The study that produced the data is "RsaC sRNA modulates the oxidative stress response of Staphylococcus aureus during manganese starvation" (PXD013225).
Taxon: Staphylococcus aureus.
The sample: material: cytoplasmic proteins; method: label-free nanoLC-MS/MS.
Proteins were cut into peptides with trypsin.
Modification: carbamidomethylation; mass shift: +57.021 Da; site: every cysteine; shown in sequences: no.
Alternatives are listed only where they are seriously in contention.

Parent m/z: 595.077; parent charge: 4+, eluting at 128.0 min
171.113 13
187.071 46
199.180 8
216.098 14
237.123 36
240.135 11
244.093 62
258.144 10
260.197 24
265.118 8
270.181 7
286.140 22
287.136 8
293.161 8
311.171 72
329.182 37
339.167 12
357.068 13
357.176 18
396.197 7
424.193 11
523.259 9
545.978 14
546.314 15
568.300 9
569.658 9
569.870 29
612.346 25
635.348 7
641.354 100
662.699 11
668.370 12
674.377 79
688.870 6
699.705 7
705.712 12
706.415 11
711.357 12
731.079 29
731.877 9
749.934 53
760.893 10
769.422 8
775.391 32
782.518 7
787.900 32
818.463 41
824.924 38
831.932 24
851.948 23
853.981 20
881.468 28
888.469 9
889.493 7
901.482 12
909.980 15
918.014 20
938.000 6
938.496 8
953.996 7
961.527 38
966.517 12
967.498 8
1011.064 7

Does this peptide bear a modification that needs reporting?
No modifications to list.

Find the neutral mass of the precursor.
A neutral mass of 2376.279 Da follows from (m/z − 1.00728) × 4.

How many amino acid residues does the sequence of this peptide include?
Length: 24 residues.

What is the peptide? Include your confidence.
ADGLVSGAAHSTGDTVRPALQIIK (confidence 0.99)

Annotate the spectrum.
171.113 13 internal GL
187.071 46 b(2)
199.180 8 unknown
216.098 14 a(3)
237.123 36 unknown
240.135 11 unknown
244.093 62 b(3)
258.144 10 unknown
260.197 24 y(2)
265.118 8 unknown
270.181 7 internal GLV
286.140 22 internal DGL
287.136 8 internal SGAA
293.161 8 unknown
311.171 72 unknown
329.182 37 a(4)
339.167 12 b(4)-H2O
357.068 13 unknown
357.176 18 b(4)
396.197 7 unknown
424.193 11 unknown
523.259 9 unknown
545.978 14 y(15)+++
546.314 15 y(15)+++ M+1
568.300 9 unknown
569.658 9 y(16)+++
569.870 29 y(10)++
612.346 25 y(18)+++
635.348 7 unknown
641.354 100 y(19)+++
662.699 11 unknown
668.370 12 unknown
674.377 79 y(20)+++
688.870 6 unknown
699.705 7 unknown
705.712 12 unknown
706.415 11 y(13)++
711.357 12 unknown
731.079 29 y(22)+++
731.877 9 unknown
749.934 53 y(14)++
760.893 10 unknown
769.422 8 y(23)+++
775.391 32 unknown
782.518 7 y(7)
787.900 32 unknown
818.463 41 y(15)++
824.924 38 unknown
831.932 24 unknown
851.948 23 unknown
853.981 20 y(16)++
881.468 28 unknown
888.469 9 unknown
889.493 7 y(17)++
901.482 12 unknown
909.980 15 unknown
918.014 20 y(18)++
938.000 6 unknown
938.496 8 unknown
953.996 7 unknown
961.527 38 y(19)++
966.517 12 unknown
967.498 8 unknown
1011.064 7 y(20)++